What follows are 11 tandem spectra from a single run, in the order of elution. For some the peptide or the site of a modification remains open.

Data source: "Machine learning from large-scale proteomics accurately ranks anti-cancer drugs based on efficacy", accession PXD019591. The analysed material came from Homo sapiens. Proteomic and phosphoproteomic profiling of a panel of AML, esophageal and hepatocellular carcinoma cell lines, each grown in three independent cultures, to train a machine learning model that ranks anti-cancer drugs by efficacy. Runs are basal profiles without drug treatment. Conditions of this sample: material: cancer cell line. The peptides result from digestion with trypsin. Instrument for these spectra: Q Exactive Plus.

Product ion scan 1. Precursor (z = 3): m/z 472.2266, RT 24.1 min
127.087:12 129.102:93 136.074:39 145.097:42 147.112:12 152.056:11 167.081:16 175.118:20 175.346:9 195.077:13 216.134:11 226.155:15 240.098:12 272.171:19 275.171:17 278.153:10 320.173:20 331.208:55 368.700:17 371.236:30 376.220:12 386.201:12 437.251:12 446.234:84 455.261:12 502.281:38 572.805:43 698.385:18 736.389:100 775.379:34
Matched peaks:
y1 +R: 175.118
y2 +P: 272.171
y3 +V: 371.236
y4 +M: 502.281
y5 2+ +H: 320.173
y6 +P: 736.389
y6 2+: 368.700
y10-H3PO4 2+: 572.805
a2: 145.097
ID: ATNS[Phospho]PKPHMVPR (0.99)
Cleavages seen: 6 of 11; Residues the ladder does not order: A1-K6

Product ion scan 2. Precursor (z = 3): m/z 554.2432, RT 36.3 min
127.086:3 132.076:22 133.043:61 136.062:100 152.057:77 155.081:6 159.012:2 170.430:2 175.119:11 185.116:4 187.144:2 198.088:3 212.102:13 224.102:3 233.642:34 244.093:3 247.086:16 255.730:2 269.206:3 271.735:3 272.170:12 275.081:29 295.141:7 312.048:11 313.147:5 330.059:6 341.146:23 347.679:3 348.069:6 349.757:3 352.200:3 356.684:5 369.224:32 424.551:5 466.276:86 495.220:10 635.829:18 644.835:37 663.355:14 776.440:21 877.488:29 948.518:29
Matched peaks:
y1 +R: 175.119
y2 +P: 272.170
y3 +P: 369.224
y3 2+: 185.116
y4 +P: 466.276
y4 2+: 233.642
b3 +GGC[Carbamidomethyl]: 275.081
y3-NH3: 352.200
y6-H3PO4: 663.355
y7-H3PO4: 776.440
y8-H3PO4: 877.488
y9-H3PO4: 948.518
y13-H3PO4 2+: 644.835
a3: 247.086
int. PG-CO: 127.086
int. PG: 155.081
int. PGG: 212.102
int. GGE: 244.093
int. PGGE: 341.146
Imm-C(cam): 133.043
ID: GGC[Carbamidomethyl]PGGEATLS[Phospho]QPPPR (0.99)
Cleavages seen: 5 of 15; Residues the ladder does not order: G1-C3, P4-Q12

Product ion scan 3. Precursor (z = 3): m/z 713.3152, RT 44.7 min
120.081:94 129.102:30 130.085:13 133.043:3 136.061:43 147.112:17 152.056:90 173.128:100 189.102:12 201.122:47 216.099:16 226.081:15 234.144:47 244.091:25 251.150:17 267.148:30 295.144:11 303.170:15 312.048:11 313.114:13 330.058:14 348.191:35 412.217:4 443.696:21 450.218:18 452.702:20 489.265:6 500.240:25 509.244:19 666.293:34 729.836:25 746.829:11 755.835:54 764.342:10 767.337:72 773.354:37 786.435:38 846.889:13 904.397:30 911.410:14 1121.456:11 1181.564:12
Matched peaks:
y1 +K: 147.112
y2 +S: 234.144
y4 +SE: 450.218
y6 +SE: 666.293
y7 +T: 767.337
y8 +H: 904.397
y8 2+: 452.702
y9 2+ +I: 509.244
b2 +SL: 201.122
b3 +F: 348.191
b9: 1121.456
y1-H2O: 129.102
y1-NH3: 130.085
y8-H2O 2+: 443.696
y9-H2O 2+: 500.240
y13-H3PO4 2+: 729.836
y14-H3PO4 2+: 773.354
y15-H3PO4 2+: 846.889
a2: 173.128
int. IH: 251.150
int. FF-CO: 267.148
int. FF: 295.144
Imm-F: 120.081
ID: SLFFSS[Phospho]KEDIHTSESESK (0.95)
Cleavages seen: 9 of 17; Residues the ladder does not order: S1-L2, F4-D9, S13-E14, S15-E16

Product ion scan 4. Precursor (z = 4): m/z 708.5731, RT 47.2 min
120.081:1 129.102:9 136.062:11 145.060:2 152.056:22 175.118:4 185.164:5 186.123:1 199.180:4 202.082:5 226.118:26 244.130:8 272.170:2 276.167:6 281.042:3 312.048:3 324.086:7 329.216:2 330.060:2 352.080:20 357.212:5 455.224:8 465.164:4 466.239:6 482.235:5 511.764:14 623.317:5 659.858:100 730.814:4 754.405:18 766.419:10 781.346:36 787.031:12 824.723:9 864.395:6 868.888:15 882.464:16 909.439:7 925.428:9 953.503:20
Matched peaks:
y1 +R: 175.118
y4 +GSF: 466.239
y7 +GEE: 781.346
y8 +K: 909.439
y8 2+: 455.224
y9 2+ +L: 511.764
b2 +GS: 145.060
b3 +V: 244.130
b4 +I: 357.212
b3-H2O: 226.118
a4: 329.216
Imm-F: 120.081
ID: GSVILDSGHLSTASSS[Phospho]DDLKGEEGSFR (0.20); else GSVILDSGHLSTAS[Phospho]SSDDLKGEEGSFR (0.20); else GSVILDSGHLSTASS[Phospho]SDDLKGEEGSFR (0.15); else GSVILDSGHLS[Phospho]TASSSDDLKGEEGSFR (0.15); else another sequence or form (0.30)

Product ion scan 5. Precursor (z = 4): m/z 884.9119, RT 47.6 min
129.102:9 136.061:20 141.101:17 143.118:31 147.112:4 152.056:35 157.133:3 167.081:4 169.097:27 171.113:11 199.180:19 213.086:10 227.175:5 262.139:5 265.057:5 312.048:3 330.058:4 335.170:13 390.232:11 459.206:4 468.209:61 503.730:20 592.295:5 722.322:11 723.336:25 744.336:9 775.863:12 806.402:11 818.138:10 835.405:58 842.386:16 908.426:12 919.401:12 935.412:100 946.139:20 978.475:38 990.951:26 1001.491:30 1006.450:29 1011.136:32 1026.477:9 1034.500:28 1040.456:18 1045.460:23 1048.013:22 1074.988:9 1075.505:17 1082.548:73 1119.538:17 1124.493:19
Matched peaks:
y1 +K: 147.112
y2 +D: 262.139
y3 +K: 390.232
y5 +SD: 592.295
y6 +M: 723.336
y8 +PD: 935.412
y8 2+: 468.209
y9 +A: 1006.450
y9 2+: 503.730
y10 +L: 1119.538
y16 2+: 806.402
y21 2+: 1082.548
y32 4+: 842.386
b2 +AV: 171.113
y1-H2O: 129.102
y8-H2O 2+: 459.206
a2: 143.118
ID: AVPAPS[Phospho]PGPTHNS[Phospho]PELGRPPAAGVLAPDMSDKDK (0.70); else AVPAPS[Phospho]PGPT[Phospho]HNSPELGRPPAAGVLAPDMSDKDK (0.10); else AVPAPSPGPT[Phospho]HNS[Phospho]PELGRPPAAGVLAPDMSDKDK (0.05)

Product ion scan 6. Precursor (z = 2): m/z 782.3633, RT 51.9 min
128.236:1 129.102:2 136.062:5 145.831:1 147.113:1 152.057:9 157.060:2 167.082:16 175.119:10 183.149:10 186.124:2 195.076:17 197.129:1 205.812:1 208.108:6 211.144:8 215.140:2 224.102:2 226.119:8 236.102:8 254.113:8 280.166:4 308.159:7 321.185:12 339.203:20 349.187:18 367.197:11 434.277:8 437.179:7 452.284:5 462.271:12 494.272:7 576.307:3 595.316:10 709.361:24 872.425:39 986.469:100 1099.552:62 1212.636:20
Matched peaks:
y1 +R: 175.119
y4 +GVY: 494.272
y5 +T: 595.316
y6 +N: 709.361
y7 +Y: 872.425
y8 +N: 986.469
y9 +L: 1099.552
y10 +L: 1212.636
b2-H3PO4: 157.060
b3-H3PO4: 254.113
b4-H3PO4: 367.197
int. PL-CO: 183.149
int. PL: 211.144
ID: SS[Phospho]PLLNYNTGVYR (0.75); else S[Phospho]SPLLNYNTGVYR (0.20)

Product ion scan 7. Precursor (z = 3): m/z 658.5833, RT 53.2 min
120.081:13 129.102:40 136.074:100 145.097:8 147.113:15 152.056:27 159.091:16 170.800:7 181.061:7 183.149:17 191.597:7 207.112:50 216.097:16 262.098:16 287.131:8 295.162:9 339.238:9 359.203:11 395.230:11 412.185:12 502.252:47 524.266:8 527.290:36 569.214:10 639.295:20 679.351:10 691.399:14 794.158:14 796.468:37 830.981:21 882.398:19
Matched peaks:
y1 +K: 147.113
y3 +FT: 395.230
y4 +E: 524.266
y5 +D: 639.295
y7 +GW: 882.398
y1-H2O: 129.102
Imm-F: 120.081
Imm-Y: 136.074
Imm-W: 159.091
ID: GGGGYTC[Carbamidomethyl]QS[Phospho]GSGWDEFTK (0.40); else GGGGYTC[Carbamidomethyl]QSGS[Phospho]GWDEFTK (0.25); else GGGGY[Phospho]TC[Carbamidomethyl]QSGSGWDEFTK (0.10); else GGGGYT[Phospho]C[Carbamidomethyl]QSGSGWDEFTK (0.10)

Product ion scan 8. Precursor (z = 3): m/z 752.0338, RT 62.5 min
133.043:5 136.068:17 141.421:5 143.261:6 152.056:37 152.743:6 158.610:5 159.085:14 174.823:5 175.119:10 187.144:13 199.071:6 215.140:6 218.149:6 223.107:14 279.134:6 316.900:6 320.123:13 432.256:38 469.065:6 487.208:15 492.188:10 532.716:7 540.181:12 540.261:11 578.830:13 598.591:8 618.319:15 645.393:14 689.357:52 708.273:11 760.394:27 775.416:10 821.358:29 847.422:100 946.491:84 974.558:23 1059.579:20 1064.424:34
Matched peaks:
y1 +R: 175.119
y4 +SAV: 432.256
y6 +AD: 618.319
y7 +A: 689.357
y8 +A: 760.394
y9 +S: 847.422
y10 +V: 946.491
y11 +I: 1059.579
b4: 540.181
b6 +PA: 708.273
b7 +L: 821.358
b9-H2O: 1064.424
b9-H2O 2+: 532.716
int. TL-CO: 187.144
int. TL: 215.140
Imm-C(cam): 133.043
ID: RTS[Phospho]DPALC[Carbamidomethyl]TLIVSAAADSAVR (0.50); else RT[Phospho]SDPALC[Carbamidomethyl]TLIVSAAADSAVR (0.45)

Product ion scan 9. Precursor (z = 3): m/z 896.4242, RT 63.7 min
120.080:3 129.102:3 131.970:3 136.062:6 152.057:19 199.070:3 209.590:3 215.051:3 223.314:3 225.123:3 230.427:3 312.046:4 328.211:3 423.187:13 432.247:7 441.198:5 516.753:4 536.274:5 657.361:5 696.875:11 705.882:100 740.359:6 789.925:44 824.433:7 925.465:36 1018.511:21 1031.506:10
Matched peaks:
y8 2+: 432.247
y13 2+: 657.361
y14 2+ +P: 705.882
y16 2+ +PA: 789.925
b2 +[Gln->pyro-Glu]-QL: 225.123
b4 +ES: 441.198
b6 +LW: 740.359
y14-H2O 2+: 696.875
y17-H3PO4 2+: 824.433
y19-H3PO4 2+: 925.465
y20-H3PO4 2+: 1018.511
b4-H2O: 423.187
b5-H2O: 536.274
ID: [Gln->pyro-Glu]-QLESLWSDS[Phospho]PAPPGPQAGPPSRPPR (0.90)
Cleavages seen: 7 of 24; Residues the ladder does not order: Q1-L2, E3-S4, L5-W6, S7-S9, P10-A11, P13-A17, G18-R25

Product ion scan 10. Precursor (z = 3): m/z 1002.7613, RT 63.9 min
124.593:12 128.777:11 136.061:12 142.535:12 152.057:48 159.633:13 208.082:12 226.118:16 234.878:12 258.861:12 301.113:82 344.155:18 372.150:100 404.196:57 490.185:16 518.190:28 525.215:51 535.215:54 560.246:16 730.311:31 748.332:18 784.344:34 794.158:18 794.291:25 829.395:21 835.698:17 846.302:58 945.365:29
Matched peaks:
y3 +PC[Carbamidomethyl]K: 404.196
y7: 846.302
y8 +V: 945.365
b3 +DAN: 301.113
b4 +A: 372.150
b5 +Y: 535.215
y5-H3PO4: 560.246
y7-H3PO4: 748.332
b5-NH3: 518.190
a4: 344.155
int. PQ: 226.118
ID: DANAYPQTVNEDIC[Carbamidomethyl]VEELVTSSS[Phospho]PC[Carbamidomethyl]K (0.70); else DANAYPQTVNEDIC[Carbamidomethyl]VEELVTSS[Phospho]SPC[Carbamidomethyl]K (0.15); else another sequence or form (0.15)

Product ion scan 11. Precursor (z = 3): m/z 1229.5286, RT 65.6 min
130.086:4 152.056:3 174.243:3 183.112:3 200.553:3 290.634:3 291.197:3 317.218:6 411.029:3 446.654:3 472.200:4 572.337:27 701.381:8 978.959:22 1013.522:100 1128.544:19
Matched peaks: -
ID: no confident match